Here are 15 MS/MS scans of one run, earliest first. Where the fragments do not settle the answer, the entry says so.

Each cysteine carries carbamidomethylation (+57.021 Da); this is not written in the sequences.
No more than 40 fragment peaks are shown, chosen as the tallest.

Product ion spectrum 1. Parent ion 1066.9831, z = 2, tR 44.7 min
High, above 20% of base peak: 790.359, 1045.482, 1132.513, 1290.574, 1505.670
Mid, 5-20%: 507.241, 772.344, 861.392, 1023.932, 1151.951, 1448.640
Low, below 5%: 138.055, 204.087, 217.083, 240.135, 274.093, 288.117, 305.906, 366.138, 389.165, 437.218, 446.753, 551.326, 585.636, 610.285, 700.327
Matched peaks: {"507.241": "y5", "790.359": "y8", "861.392": "y9", "1045.482": "y11", "1132.513": "y12", "1290.574": "y14", "1448.640": "y16", "1505.670": "y17", "288.117": "b3", "389.165": "b4", "772.344": "b9", "610.285": "b7-H2O", "217.083": "TD internal", "240.135": "PAA internal"}
First choice: ATDTPAAGSASASPSAPGESGSEK
Estimated probability: 90%
Next best: n/a
Calculated mass: 2131.9505 Da | Mass error: +0.5 ppm | Matched intensity: 89% | Cleavages seen: 11 of 23 | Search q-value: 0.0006 | Protein's organism: Toxoplasma gondii

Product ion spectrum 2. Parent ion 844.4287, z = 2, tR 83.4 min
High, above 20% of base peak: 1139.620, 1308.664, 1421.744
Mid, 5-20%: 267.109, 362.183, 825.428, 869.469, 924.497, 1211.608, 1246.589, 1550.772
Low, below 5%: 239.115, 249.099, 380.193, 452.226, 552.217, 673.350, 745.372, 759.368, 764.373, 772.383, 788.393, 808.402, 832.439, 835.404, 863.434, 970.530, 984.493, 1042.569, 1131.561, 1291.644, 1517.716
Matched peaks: {"452.226": "y3", "825.428": "y6", "924.497": "y7", "1211.608": "y10", "1308.664": "y11", "1421.744": "y12", "267.109": "b2", "380.193": "b3", "863.434": "b8", "808.402": "y6-NH3", "1291.644": "y11-NH3", "249.099": "b2-H2O", "362.183": "b3-H2O", "239.115": "a2"}
First choice: HELPASEVPLYYNR
Estimated probability: 99%
Next best: n/a
Calculated mass: 1686.8366 Da | Mass error: +3.7 ppm | Matched intensity: 71% | Cleavages seen: 6 of 13 | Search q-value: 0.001 | Protein's organism: Toxoplasma gondii
Looks chimeric with: VVDKDFDPVACGPIR (2+), giving y6 673.350, y8 869.469, y9 984.493, y10 1131.561, y11 1246.589

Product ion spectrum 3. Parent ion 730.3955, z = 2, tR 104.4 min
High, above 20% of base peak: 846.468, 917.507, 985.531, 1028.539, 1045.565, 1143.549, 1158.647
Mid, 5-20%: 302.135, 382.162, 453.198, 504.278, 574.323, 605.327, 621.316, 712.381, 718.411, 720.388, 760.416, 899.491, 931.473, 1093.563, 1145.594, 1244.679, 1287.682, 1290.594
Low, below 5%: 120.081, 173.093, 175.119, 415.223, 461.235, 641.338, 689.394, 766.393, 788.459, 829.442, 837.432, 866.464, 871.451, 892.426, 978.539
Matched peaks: {"175.119": "y1", "504.278": "y4", "605.327": "y5", "718.411": "y6", "846.468": "y7", "917.507": "y8", "1045.565": "y9", "1158.647": "y10", "1287.682": "y11", "173.093": "b2", "302.135": "b3", "415.223": "b4", "829.442": "y7-NH3", "899.491": "y8-H2O", "1028.539": "y9-NH3"}
First choice: TAEIQAQLTSLER
Estimated probability: 99%
Next best: n/a
Calculated mass: 1458.7678 Da | Mass error: +5.9 ppm | Matched intensity: 65% | Cleavages seen: 9 of 12 | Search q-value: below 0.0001 | Protein's organism: Toxoplasma gondii
Looks chimeric with: QPFVPQSVLDAQK (2+), giving y4 461.235, y5 574.323, y7 760.416, y9 985.531

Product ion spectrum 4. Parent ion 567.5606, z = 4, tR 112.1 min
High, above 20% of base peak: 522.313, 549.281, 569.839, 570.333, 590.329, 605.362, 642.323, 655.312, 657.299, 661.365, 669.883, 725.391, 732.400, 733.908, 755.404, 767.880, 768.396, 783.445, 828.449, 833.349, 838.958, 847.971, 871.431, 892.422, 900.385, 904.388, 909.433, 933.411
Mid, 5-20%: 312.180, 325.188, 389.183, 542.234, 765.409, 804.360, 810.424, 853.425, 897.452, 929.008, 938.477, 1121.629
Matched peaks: {"569.839": "y10^2", "605.362": "y11^2", "669.883": "y12^2", "733.908": "y13^2", "783.445": "y14^2", "929.008": "y16^2", "1121.629": "y10-NH3", "661.365": "y12-NH3^2", "725.391": "y13-NH3^2", "838.958": "y15-NH3^2", "810.424": "b15-H2O^2", "389.183": "PYQ internal"}
First choice: VDVPYQVQEAPGRPTTLQLR
Estimated probability: 90%
Next best: n/a
Calculated mass: 2266.2070 Da | Mass error: +2.8 ppm | Matched intensity: 41% | Cleavages seen: 6 of 19 | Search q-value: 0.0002 | Protein's organism: Toxoplasma gondii

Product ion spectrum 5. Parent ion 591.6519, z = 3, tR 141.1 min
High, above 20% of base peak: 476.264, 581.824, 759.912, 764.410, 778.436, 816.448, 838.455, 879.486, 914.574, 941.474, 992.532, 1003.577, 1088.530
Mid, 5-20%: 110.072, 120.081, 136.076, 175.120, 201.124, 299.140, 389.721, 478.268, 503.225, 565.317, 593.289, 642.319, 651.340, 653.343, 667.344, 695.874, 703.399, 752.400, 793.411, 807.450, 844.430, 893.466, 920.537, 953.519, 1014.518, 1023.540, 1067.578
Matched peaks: {"175.120": "y1", "778.436": "y7", "389.721": "y7^2", "893.466": "y8", "992.532": "y9", "299.140": "a2", "110.072": "imm(H)", "136.076": "imm(Y)"}
First choice: YYEVILVDPAHNAIR
Estimated probability: 90%
Next best: n/a
Calculated mass: 1771.9257 Da | Mass error: +4.6 ppm | Matched intensity: 24% | Cleavages seen: 4 of 14 | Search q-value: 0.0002 | Protein's organism: Toxoplasma gondii

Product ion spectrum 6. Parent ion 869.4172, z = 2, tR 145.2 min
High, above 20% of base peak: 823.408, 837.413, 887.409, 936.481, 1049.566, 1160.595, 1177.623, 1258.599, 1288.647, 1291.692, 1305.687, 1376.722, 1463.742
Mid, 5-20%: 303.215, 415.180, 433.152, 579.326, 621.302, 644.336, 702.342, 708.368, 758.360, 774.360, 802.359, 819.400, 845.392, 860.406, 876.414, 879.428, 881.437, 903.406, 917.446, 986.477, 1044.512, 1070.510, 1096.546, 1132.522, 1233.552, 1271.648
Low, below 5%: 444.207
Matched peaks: {"303.215": "y2", "579.326": "y4", "708.368": "y5", "837.413": "y6", "936.481": "y7", "1049.566": "y8", "1177.623": "y9", "1305.687": "y10", "1376.722": "y11", "1463.742": "y12", "433.152": "b5", "802.359": "b8", "819.400": "y6-H2O", "1160.595": "y9-NH3", "1288.647": "y10-NH3", "644.336": "y10-H2O^2", "774.360": "a8", "860.406": "p-H2O^2"}
First choice: GGCSAQQLVEEFEKR
Estimated probability: 99%
Next best: n/a
Calculated mass: 1736.8152 Da | Mass error: +2.7 ppm | Matched intensity: 66% | Cleavages seen: 10 of 14 | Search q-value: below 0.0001 | Protein's organism: Toxoplasma gondii

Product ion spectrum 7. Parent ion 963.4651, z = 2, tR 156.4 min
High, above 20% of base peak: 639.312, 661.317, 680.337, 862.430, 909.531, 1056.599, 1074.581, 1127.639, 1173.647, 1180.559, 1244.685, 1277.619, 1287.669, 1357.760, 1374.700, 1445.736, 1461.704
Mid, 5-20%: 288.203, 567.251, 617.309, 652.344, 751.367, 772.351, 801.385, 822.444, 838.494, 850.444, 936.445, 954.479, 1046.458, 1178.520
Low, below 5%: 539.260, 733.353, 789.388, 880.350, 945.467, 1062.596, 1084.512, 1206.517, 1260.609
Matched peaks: {"838.494": "y7", "909.531": "y8", "1056.599": "y9", "1127.639": "y10", "1287.669": "y11", "1374.700": "y12", "1445.736": "y13"}
First choice: YTSEASCAFASVQHLVR
Estimated probability: 90%
Next best: n/a
Calculated mass: 1924.9101 Da | Mass error: +2.9 ppm | Matched intensity: 29% | Cleavages seen: 7 of 16 | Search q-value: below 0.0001
Looks chimeric with: GKEDHIAVLVGSVTDDIR (2+), giving y2 288.203, b5 567.251, b6 680.337, b8 850.444, y8 862.430, b10 1062.596, y10 1074.581, y11 1173.647, y12 1244.685

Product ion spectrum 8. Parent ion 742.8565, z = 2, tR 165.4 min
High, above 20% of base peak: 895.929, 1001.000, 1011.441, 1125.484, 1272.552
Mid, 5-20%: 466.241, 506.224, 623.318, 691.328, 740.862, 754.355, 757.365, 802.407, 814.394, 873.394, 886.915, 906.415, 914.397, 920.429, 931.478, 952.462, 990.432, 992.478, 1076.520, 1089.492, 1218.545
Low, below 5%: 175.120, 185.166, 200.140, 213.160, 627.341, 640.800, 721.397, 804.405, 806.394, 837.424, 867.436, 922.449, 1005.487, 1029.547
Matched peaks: {"175.120": "y1", "623.318": "y5", "754.355": "y6", "1011.441": "y8", "506.224": "y8^2", "1125.484": "y9", "1272.552": "y10", "213.160": "b2", "185.166": "a2"}
First choice: VLFNPCMAEFTR
Estimated probability: 99%
Next best: n/a
Calculated mass: 1483.6952 Da | Mass error: +2.2 ppm | Matched intensity: 40% | Cleavages seen: 6 of 11 | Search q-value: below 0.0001 | Protein's organism: Toxoplasma gondii

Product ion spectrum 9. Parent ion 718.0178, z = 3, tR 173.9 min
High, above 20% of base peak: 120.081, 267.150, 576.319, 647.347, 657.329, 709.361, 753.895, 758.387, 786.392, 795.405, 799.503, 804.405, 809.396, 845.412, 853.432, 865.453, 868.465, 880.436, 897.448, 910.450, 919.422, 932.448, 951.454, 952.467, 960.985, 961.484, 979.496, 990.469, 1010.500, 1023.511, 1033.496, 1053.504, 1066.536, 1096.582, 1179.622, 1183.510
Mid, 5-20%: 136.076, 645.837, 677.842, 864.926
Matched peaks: {"799.503": "y7", "1096.582": "y9", "864.926": "y15^2", "677.842": "y11-NH3^2", "267.150": "a2", "120.081": "imm(F)"}
First choice: FFEGTAQQM[Oxidation]CHALLDVIR
Estimated probability: 60%
Next best: n/a
Looks chimeric with: EQLSVACVDFLR (2+), giving y6 809.396, y7 880.436, y9 1066.536, y10 1179.622

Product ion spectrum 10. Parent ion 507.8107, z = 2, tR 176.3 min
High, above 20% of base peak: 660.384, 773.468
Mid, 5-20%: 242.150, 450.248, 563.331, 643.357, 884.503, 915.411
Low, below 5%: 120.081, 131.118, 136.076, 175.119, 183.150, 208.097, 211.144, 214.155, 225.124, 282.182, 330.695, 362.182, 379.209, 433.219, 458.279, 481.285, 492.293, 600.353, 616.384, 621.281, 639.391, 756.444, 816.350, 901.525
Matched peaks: {"175.119": "y1", "379.209": "y3", "450.248": "y4", "563.331": "y5", "660.384": "y6", "330.695": "y6^2", "773.468": "y7", "901.525": "y8", "242.150": "b2", "362.182": "y3-NH3", "433.219": "y4-NH3", "643.357": "y6-NH3", "756.444": "y7-NH3", "884.503": "y8-NH3", "225.124": "b2-NH3", "214.155": "a2", "183.150": "LP-CO internal", "211.144": "LP internal", "282.182": "PLA internal", "120.081": "imm(F)"}
First choice: LQLPLAGFR
Estimated probability: 99%
Next best: n/a
Calculated mass: 1013.6022 Da | Mass error: +4.6 ppm | Matched intensity: 91% | Cleavages seen: 7 of 8 | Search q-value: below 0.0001 | Protein's organism: Toxoplasma gondii

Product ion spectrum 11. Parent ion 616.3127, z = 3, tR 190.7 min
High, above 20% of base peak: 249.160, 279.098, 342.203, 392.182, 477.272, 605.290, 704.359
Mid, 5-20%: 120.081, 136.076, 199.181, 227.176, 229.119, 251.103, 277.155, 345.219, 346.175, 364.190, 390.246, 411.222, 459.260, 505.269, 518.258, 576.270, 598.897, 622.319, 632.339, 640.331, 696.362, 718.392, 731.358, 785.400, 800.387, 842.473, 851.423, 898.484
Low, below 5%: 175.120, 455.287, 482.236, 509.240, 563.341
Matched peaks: {"518.258": "y5", "605.290": "y6", "704.359": "y7", "851.423": "y8", "640.331": "b6", "509.240": "b5-H2O", "622.319": "b6-H2O", "411.222": "PAEL internal", "120.081": "imm(F)"}
First choice: QTPAELLGDAFVSGEGQK
Estimated probability: 90%
Next best: n/a
Calculated mass: 1845.9109 Da | Mass error: +2.9 ppm | Matched intensity: 24% | Cleavages seen: 5 of 17 | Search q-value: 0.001

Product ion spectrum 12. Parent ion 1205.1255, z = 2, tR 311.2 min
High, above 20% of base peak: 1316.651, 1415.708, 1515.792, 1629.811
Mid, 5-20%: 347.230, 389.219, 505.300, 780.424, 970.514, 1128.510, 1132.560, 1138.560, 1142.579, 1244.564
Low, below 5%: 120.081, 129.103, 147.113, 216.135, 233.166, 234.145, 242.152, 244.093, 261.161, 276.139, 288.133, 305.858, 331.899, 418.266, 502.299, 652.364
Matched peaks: {"147.113": "y1", "234.145": "y2", "347.230": "y3", "418.266": "y4", "505.300": "y5", "652.364": "y6", "780.424": "y8", "261.161": "b2", "389.219": "b3", "502.299": "b4", "1316.651": "b11", "1415.708": "b12", "1629.811": "b14", "129.103": "y1-H2O", "216.135": "y2-H2O", "233.166": "a2", "242.152": "QL internal", "244.093": "DGA internal", "120.081": "imm(F)"}
First choice: LFQLLDDAREDVVDGAFSALSK
Estimated probability: 99%
Next best: n/a
Calculated mass: 2408.2224 Da | Mass error: +5.8 ppm | Matched intensity: 70% | Cleavages seen: 12 of 21 | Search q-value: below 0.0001 | Protein's organism: Toxoplasma gondii

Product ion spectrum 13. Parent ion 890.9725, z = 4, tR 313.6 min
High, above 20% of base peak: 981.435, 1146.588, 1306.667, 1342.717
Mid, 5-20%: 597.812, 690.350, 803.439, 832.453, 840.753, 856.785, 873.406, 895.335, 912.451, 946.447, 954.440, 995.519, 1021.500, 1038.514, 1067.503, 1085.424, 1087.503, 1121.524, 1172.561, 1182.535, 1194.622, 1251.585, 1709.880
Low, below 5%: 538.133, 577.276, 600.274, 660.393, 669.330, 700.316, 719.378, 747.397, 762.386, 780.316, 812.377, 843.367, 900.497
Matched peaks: {"577.276": "y4", "690.350": "y5", "803.439": "y6", "1146.588": "y9", "1342.717": "y11", "719.378": "b6", "832.453": "b7", "995.519": "b8", "1194.622": "b10", "597.812": "b10^2", "1306.667": "b23-H2O^2"}
First choice: TFIKDNIYQALIQVCPVSQPVSQQLLECIR
Estimated probability: 90%
Next best: n/a
Calculated mass: 3559.8531 Da | Mass error: +2.2 ppm | Matched intensity: 38% | Cleavages seen: 9 of 29 | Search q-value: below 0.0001 | Protein's organism: Toxoplasma gondii

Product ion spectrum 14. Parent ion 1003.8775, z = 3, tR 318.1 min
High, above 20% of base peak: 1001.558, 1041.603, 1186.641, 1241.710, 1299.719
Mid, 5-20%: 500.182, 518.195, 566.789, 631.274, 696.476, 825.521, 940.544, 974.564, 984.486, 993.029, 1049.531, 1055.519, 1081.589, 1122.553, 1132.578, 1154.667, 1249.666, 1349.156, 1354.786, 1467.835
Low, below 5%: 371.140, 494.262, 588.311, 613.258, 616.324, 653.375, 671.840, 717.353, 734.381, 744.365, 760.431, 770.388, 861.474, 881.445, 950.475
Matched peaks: {"760.431": "y8", "861.474": "y9", "974.564": "y10", "1186.641": "y12", "1299.719": "y13", "1049.531": "b11", "1249.666": "b13", "734.381": "b15^2", "1467.835": "y15-H2O", "1132.578": "b12-H2O", "566.789": "b12-H2O^2", "616.324": "b13-H2O^2"}
First choice: GAIGELHQTAATVFAGSVLPDLTGTLATAAR
Estimated probability: 90%
Next best: n/a
Calculated mass: 3008.5931 Da | Mass error: +5.8 ppm | Matched intensity: 34% | Cleavages seen: 8 of 30 | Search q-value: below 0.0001

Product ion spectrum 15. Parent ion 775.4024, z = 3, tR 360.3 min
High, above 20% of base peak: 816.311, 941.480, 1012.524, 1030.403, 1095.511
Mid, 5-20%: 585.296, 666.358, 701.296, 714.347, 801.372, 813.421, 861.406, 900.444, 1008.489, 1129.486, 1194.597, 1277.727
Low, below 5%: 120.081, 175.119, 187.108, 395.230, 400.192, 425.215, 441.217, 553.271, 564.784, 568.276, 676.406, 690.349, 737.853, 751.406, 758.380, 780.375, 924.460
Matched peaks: {"175.119": "y1", "425.215": "y3", "553.271": "y4", "666.358": "y5", "813.421": "y6", "941.480": "y7", "1012.524": "y8", "801.372": "b8", "900.444": "b9", "924.460": "y7-NH3", "120.081": "imm(F)"}
First choice: ISSQGEAQVVEALAQFLQYSR
Estimated probability: 90%
Next best: n/a
Calculated mass: 2323.1808 Da | Mass error: +2.0 ppm | Matched intensity: 30% | Cleavages seen: 9 of 20 | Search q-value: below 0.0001 | Protein's organism: Toxoplasma gondii

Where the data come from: Species in the dataset: Homo sapiens and Toxoplasma gondii RH. Sample details: strain: RH AP2XII-1 mAID / AP2XI-2 mAID; material: infected human foreskin fibroblast cells; genotype: AP2XII-1 and AP2XI-2 conditional double knockdown (auxin-inducible degron); treatment: indole-3-acetic acid (AP2 depletion); time: 48 h; medium: DMEM with 10% fetal bovine serum. Enzyme used for proteolysis: trypsin. The data come from Q Exactive HF.